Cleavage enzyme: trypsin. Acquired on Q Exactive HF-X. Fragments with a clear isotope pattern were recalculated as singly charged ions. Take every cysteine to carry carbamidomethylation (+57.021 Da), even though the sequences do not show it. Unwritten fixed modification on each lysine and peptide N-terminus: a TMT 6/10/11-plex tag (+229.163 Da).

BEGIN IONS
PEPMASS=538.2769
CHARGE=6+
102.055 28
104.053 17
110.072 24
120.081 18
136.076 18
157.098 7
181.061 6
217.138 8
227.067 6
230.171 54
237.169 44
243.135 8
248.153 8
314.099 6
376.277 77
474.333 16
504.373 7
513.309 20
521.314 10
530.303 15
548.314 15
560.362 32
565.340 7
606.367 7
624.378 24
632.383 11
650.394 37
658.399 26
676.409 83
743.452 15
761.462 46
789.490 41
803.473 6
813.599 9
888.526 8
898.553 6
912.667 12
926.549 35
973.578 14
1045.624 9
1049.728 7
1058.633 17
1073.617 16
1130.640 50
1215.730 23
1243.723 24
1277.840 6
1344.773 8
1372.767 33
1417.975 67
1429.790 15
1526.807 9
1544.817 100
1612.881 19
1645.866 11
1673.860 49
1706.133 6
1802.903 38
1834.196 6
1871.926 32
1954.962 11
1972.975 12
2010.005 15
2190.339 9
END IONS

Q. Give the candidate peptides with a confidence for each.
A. SKDHFGLEGDEESTMLEDSVSPK, probability 99%

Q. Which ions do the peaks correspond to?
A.
b10: 1544.817
y1: 376.277
tag ion: 230.171
b6: 1130.640
b11: 1673.860
y2(2+): 237.169
b3: 789.490
b12: 1802.903
b4: 926.549
b8: 1372.767
y3: 560.362
b13-H2O: 1871.926
imm E: 102.055
b7: 1243.723
imm H: 110.072
a7: 1215.730
imm F: 120.081
imm M: 104.053
b5: 1073.617
b9: 1429.790
b14-H2O: 1972.975
a11: 1645.866
a5: 1045.624
b10-H2O: 1526.807
internal-LE: 243.135
a8: 1344.773
a4: 898.553

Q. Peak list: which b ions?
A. b3, b4, b5, b6, b7, b8, b9, b10, b11 and b12.